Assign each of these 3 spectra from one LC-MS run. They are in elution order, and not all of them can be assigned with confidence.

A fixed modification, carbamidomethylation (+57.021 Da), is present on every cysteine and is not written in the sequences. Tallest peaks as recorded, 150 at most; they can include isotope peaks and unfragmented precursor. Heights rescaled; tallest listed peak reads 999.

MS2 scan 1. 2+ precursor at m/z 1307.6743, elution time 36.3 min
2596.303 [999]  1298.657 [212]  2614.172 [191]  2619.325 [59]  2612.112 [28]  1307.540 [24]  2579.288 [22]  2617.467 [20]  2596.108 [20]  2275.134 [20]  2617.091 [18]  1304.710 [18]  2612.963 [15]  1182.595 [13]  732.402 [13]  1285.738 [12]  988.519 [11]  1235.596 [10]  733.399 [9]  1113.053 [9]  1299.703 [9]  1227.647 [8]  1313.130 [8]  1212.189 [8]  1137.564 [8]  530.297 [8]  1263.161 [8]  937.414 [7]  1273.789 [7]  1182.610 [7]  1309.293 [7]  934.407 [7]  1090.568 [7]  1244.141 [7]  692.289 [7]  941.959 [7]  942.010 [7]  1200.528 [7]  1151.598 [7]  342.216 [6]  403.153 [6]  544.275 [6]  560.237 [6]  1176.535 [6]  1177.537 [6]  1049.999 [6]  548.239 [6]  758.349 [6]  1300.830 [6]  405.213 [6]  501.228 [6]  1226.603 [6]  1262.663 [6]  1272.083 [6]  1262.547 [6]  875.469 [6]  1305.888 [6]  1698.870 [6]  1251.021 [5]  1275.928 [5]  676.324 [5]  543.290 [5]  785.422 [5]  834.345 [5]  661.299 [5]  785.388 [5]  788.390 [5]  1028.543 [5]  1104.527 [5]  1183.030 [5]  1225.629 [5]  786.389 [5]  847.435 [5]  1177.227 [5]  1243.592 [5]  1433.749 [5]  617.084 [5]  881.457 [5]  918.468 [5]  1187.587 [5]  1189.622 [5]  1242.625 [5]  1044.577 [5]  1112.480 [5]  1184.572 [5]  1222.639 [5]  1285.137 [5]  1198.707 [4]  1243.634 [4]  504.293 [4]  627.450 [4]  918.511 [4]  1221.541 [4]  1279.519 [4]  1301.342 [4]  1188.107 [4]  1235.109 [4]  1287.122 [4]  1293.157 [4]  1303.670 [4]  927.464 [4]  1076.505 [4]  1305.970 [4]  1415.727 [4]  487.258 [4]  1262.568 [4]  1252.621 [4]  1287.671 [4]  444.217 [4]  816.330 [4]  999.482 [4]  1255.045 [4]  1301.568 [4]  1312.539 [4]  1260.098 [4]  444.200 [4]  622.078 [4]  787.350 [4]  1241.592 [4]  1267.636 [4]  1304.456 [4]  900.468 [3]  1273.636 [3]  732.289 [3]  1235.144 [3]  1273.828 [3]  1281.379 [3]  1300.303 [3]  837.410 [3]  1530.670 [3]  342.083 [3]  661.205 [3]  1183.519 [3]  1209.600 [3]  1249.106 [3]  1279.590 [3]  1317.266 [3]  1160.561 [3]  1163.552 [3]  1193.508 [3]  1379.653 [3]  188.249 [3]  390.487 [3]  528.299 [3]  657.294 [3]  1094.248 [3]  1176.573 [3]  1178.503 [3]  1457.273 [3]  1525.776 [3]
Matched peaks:
y_3: 444.200
y_6: 785.388
y_10: 1182.595
y_13: 1525.776
y_17²⁺: 941.959
y_18²⁺: 999.482
y_20²⁺: 1137.564
b_6: 732.402
b_9: 988.519
b_11: 1176.573
y_22-NH3²⁺: 1235.109
b_4-NH3: 487.258
b_13-NH3: 1415.727
b_22-H2O²⁺: 1225.629
p-H2O²⁺: 1298.657
b_6 13C: 733.399
y_6 13C: 786.389
Leading candidate: QLVYLDNAATSQKPNSVLEVCHK, probability 0.60

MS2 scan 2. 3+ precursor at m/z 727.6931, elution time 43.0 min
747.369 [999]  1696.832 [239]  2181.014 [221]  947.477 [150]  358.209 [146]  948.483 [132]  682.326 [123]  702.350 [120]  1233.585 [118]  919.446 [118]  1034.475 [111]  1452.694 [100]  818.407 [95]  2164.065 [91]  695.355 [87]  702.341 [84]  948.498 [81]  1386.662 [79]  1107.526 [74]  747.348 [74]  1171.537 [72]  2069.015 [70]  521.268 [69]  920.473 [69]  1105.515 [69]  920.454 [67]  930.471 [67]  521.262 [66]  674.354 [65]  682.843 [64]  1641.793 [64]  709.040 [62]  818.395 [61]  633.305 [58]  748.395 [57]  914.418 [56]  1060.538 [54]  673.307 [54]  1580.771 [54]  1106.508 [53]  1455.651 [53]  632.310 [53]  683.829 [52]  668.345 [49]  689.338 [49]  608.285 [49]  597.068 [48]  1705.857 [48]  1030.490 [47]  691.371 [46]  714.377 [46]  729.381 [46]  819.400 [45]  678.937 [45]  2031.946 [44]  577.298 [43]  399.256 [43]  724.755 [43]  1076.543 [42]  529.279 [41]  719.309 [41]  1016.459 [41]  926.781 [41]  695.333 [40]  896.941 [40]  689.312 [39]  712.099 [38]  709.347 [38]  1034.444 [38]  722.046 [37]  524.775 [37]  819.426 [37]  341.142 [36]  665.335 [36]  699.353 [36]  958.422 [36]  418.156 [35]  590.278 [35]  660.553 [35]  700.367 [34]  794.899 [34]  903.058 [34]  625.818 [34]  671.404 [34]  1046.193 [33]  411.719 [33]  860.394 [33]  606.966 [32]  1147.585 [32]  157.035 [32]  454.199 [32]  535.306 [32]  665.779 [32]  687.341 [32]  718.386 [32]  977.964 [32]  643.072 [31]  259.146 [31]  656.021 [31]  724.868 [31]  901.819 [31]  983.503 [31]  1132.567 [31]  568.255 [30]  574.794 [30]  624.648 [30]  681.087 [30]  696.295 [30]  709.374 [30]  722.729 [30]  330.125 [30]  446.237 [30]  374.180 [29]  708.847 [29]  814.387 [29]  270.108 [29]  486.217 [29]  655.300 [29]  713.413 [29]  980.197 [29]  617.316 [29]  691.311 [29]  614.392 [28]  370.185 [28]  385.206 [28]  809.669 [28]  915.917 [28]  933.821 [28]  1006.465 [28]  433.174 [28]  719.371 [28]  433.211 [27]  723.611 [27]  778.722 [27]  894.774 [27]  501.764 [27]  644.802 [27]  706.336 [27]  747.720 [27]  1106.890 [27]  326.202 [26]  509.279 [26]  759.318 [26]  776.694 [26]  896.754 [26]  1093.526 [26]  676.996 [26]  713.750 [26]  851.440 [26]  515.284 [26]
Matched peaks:
y_4: 358.209
y_5: 521.268
y_7: 747.369
y_8: 818.407
y_9: 919.446
y_10: 1034.475
y_11: 1105.515
y_12: 1233.585
b_6: 702.350
b_8: 948.498
b_9: 1076.543
b_10: 1147.585
b_12²⁺: 682.326
y_6-H2O: 632.310
y_10-H2O: 1016.459
y_12-H2O²⁺: 608.285
b_8-H2O: 930.471
b_13-H2O²⁺: 708.847
b_13-NH3²⁺: 709.347
a_6: 674.354
int(FVQA): 446.237
y_9 13C: 920.454
Leading candidate: MKLDDVFVQADTAPEYPGGK, probability 0.90
Calculated monoisotopic mass: 2180.0460 Da
Backbone bonds with an ion: 9 of 19
Protein match: TonB C-terminal domain-containing protein (D1632_02500, A0A3M7LFH1)
Residues: 33-52
Species: Chryseobacterium nematophagum

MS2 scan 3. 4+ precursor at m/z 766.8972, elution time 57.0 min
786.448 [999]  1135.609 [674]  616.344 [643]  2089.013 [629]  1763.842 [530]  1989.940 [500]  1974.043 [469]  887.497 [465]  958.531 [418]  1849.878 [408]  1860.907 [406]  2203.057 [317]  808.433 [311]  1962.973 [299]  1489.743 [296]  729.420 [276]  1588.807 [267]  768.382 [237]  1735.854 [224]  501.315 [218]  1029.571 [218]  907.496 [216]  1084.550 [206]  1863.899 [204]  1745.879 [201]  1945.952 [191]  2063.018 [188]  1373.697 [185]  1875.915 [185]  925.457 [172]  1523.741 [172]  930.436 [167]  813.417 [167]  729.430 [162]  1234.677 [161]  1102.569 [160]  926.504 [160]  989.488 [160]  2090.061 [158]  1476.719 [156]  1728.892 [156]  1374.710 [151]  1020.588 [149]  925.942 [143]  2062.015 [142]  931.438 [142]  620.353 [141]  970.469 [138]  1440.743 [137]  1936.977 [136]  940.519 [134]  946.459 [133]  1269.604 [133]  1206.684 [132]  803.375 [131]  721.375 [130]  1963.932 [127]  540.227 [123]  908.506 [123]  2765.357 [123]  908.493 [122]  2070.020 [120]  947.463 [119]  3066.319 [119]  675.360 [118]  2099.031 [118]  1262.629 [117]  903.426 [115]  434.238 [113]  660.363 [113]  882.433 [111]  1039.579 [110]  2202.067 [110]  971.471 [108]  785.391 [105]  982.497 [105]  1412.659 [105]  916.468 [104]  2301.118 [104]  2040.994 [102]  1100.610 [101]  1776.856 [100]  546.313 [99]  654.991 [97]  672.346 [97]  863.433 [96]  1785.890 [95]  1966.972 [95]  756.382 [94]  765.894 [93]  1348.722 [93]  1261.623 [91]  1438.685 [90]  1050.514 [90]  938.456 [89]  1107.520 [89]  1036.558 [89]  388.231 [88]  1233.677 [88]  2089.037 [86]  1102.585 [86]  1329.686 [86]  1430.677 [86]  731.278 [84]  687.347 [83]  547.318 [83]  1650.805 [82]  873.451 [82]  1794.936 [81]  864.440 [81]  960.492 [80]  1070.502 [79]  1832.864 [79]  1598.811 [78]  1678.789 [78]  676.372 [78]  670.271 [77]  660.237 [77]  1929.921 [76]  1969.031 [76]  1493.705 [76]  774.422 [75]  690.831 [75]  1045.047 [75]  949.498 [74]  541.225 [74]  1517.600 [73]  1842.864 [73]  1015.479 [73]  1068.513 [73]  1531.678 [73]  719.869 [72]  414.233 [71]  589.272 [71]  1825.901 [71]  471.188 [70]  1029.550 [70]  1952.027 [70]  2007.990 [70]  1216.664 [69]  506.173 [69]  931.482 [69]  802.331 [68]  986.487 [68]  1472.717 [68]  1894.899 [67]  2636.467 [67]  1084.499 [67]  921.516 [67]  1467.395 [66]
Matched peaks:
y_5: 660.363
y_10: 1261.623
y_12: 1489.743
y_13: 1588.807
y_14: 1735.854
y_15: 1849.878
y_15²⁺: 925.457
y_16: 1962.973
y_16³⁺: 654.991
y_23: 2765.357
b_6: 672.346
b_9: 989.488
b_10: 1102.569
b_12: 1329.686
b_13: 1476.719
b_18: 2062.015
y_12-NH3: 1472.717
y_15-NH3: 1832.864
y_16-NH3: 1945.952
b_7-NH3: 756.382
b_10-H2O: 1084.550
b_16-H2O: 1785.890
y_10 13C: 1262.629
b_18 13C: 2063.018
Leading candidate: SVLDKETESLLNM[Oxidation]VDLEEETIEEVKR, probability 0.90
Calculated monoisotopic mass: 3063.5169 Da
Backbone bonds with an ion: 11 of 25
Protein match: Transcription termination/antitermination protein NusA (nusA, A0A3M7LHM1)
Residues: 378-403
Species: Chryseobacterium nematophagum

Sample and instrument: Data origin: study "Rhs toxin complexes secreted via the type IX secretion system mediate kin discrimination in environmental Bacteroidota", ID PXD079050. The specimen is from Chryseobacterium nematophagum. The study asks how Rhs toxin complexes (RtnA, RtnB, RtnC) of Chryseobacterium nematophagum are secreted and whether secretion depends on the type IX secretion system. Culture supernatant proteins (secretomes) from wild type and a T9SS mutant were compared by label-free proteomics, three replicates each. The digest was prepared with trypsin. The peptides were measured on timsTOF HT.